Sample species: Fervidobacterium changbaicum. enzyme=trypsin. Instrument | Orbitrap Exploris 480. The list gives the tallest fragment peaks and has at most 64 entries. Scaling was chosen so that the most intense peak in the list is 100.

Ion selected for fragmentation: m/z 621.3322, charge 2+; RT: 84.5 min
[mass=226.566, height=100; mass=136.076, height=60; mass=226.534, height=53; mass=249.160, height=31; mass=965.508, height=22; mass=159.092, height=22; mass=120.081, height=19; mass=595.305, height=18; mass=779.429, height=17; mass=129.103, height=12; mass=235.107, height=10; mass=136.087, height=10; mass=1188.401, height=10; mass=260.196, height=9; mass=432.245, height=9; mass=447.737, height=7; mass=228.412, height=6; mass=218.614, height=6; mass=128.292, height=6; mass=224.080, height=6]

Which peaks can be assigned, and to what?
260.196: y2+
432.245: y4+
595.305: y5+
779.429: y7+
965.508: y8+
129.103: y1-H2O+
249.160: a2+
136.076: Imm-Y
159.092: Imm-W

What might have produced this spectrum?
{"YLWAIYGDIK": "almost certain, 99%"}

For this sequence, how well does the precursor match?
By calculation the m/z is 621.3319, which means an error of +0.5 ppm.

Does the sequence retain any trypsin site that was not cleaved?
It has none.

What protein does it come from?
DUF4382 domain-containing protein (CBS1_02025, A0ABX5QQ84), residues 210 to 219.

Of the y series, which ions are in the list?
y2, y4, y5, y7 and y8.